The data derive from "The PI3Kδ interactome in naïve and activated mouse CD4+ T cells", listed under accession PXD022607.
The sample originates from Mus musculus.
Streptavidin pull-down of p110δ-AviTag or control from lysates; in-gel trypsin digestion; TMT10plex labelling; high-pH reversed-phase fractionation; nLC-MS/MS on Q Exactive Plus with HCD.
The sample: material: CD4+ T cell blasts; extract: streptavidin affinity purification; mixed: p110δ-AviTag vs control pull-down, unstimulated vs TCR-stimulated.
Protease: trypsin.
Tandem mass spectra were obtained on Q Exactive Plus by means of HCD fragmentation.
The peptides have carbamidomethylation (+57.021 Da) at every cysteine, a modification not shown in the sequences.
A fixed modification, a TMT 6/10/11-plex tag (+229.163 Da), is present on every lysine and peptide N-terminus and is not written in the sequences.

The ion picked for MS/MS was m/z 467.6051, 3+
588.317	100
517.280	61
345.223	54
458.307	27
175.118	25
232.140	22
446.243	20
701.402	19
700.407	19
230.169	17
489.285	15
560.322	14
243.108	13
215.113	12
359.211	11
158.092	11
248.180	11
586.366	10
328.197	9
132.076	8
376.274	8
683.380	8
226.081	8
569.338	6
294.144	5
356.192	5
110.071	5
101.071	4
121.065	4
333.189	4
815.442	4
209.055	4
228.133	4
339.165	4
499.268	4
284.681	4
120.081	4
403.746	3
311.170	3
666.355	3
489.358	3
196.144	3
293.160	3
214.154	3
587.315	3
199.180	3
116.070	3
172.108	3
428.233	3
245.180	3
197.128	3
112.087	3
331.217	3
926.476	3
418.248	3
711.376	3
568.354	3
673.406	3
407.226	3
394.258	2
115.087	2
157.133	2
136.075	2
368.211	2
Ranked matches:
1. ESAAINQILGR (confidence 0.99)
PTMs: only the fixed ones
Chemical formula: C57[13C]4H106N17[15N]O19
Precursor mass error: -3.7 ppm
Explained intensity: 79%
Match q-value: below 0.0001
Peak annotations:
101.071	Q immonium
112.087	R-NH3 immonium
158.092	y1-NH3
175.118	y1
215.113	y2-NH3
228.133	internal-IN
230.169	intact tag
232.140	y2
243.108	internal-NQ
328.197	y3-NH3
331.217	a1
345.223	y3
356.192	internal-INQ
359.211	b1
418.248	a2
428.233	b2-H2O
446.243	b2
458.307	y4
489.285	a3
499.268	b3-H2O
517.280	b3
560.322	a4
569.338	y5-NH3
586.366	y5
588.317	b4
673.406	a5
700.407	y6
701.402	b5
815.442	b6
926.476	b7-NH3